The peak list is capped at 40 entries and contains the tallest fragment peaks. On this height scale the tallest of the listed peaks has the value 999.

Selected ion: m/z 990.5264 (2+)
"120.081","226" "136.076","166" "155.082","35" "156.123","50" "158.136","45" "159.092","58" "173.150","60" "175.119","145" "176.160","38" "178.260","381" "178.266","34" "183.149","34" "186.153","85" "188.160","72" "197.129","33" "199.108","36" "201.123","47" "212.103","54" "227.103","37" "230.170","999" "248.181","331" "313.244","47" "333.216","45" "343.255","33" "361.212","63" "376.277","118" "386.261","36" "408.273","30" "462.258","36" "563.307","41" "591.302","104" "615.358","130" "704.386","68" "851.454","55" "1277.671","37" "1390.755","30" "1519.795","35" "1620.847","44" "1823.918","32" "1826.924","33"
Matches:
1. [+229.1629]-MTELFQSLADLNNVR (confidence 0.99)
Mods: a TMT 6/10/11-plex tag on the N-terminus; Calculated mass: 1979.0349 Da; Mass error: +1.7 ppm; Share of listed intensity explained: 48%; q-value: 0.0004; Precursor neutral mass: 1979.038 Da
Interpreted peaks: 175.119 y1, 615.358 y5, 361.212 b1, 462.258 b2, 591.302 b3, 704.386 b4, 851.454 b5, 333.216 a1, 563.307 a3, 120.081 F immonium, 230.170 whole tag

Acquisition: The biological source of the sample is Cricetulus griseus. Experimental condition: tmt channels: CHO-K1-IgG cells, CHL-YN-IgG cells, lung tissue (triplicates); fraction: 24. The proteins underwent trypsin digestion. Which instrument and fragmentation? Orbitrap Fusion Lumos and HCD.